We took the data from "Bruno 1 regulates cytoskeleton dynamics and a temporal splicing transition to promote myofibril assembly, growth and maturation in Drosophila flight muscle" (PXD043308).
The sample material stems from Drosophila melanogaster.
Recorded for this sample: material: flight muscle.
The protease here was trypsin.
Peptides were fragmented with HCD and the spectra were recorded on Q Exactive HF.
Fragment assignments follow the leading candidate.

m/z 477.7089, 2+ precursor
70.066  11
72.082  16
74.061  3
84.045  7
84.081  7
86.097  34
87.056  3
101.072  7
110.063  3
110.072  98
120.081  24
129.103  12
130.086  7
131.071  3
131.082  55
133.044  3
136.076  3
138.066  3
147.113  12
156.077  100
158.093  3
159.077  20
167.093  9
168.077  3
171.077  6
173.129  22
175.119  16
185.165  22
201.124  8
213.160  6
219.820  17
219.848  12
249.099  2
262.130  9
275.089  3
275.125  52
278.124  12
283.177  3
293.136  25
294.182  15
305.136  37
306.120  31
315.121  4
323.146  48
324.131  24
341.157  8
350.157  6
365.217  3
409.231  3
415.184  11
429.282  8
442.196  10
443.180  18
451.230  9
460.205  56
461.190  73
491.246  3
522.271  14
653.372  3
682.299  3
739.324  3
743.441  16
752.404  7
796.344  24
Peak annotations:
175.12 y1 +R
451.23 y3 +FE
522.27 y4 +A
682.30 y5 +C(+57.02)
739.32 y6 +G
796.34 y7 +G
159.08 b2 +SA
158.09 y1-17
131.08 a2
84.05 immonium E-18
120.08 immonium F
133.04 immonium C(cam)
Ranked matches: {"SAGGC(+57.02)AFER": 0.90}
Mods: carbamidomethylation on C5; Molecular formula: C38H59N13O14S; Calculated monoisotopic mass: 953.4025 Da; Bond coverage: 6 of 8; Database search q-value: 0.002; From protein: NADH dehydrogenase [ubiquinone] 1 beta subcomplex subunit 9 (ND-B22, Q9VJZ4); Position in protein: 83-91; Measured neutral mass: 953.403 Da